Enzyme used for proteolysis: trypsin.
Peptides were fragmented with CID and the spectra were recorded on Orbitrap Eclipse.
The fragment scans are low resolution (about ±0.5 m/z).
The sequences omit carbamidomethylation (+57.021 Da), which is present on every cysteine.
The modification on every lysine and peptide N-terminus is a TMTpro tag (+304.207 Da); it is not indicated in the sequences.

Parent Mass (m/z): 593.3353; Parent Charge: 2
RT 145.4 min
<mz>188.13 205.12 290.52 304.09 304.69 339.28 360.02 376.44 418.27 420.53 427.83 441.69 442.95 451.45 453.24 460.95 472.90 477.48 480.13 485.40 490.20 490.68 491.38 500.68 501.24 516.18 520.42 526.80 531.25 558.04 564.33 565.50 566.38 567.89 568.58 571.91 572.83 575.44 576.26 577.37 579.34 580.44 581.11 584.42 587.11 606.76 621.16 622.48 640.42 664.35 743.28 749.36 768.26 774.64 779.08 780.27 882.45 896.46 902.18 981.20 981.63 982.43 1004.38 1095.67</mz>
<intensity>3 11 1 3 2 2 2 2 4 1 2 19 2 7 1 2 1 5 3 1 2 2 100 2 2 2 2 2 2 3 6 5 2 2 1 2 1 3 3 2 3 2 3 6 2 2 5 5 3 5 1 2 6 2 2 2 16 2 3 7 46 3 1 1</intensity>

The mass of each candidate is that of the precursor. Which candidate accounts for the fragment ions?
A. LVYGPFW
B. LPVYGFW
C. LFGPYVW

Selected: C, LFGPYVW. Counting the matched b and y ions gives 4 for A, 5 for B and 10 for C.

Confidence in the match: confident
Assigned peaks:
- b6, 981.63
- b5, 882.45
- y1, 205.12
- y6, 768.26
- parent-H2O(2+), 584.42
- y4, 564.33
- y5, 621.16
- b3, 622.48
- b1, 418.27
- y2, 304.09
- b6 M+1, 982.43